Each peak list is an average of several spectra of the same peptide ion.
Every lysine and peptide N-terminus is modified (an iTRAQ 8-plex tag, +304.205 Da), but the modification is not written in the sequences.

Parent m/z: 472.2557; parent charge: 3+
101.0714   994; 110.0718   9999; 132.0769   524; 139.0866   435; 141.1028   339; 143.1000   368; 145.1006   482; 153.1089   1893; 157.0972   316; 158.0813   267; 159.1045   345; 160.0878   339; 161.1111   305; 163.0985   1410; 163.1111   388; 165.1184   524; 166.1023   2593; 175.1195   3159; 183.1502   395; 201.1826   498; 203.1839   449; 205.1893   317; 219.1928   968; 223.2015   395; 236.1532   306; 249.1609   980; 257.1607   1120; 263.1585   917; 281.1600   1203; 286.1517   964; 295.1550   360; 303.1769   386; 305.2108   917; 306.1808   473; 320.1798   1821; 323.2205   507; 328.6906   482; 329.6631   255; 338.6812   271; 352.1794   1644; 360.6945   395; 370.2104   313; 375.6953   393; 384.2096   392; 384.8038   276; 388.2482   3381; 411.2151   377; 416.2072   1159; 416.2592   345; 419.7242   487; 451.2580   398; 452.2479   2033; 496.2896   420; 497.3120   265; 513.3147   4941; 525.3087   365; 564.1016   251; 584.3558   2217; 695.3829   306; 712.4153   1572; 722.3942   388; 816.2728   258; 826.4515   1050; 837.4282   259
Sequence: M(ox)HNQAPIQR
Estimated probability: 99%
PTMs: oxidation on M1; Molecular formula: C52[13C]7H99N20[15N]O17S; Backbone bonds with an ion: 8 of 8; Source protein: 4-hydroxy-3-methylbut-2-en-1-yl diphosphate synthase (flavodoxin) (ispG, P62620); Order not fixed by the main ion series: none
Annotation: imm Q (101.07), imm H (110.07), y1+ (175.12), y4++ (257.16), y2-NH3+ (286.15), b2++ (295.16), y2+ (303.18), cleaved tag (305.21), b3++ (352.18), b4++ (416.21), y3+ (416.26), b1+ (452.25), y4-NH3+ (496.29), y4+ (513.31), b2-CH4SO+ (525.31), y5+ (584.36), y6-NH3+ (695.38), y6+ (712.42), y7+ (826.45)

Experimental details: Taxonomy: Escherichia coli. Precursor fragmentation: HCD.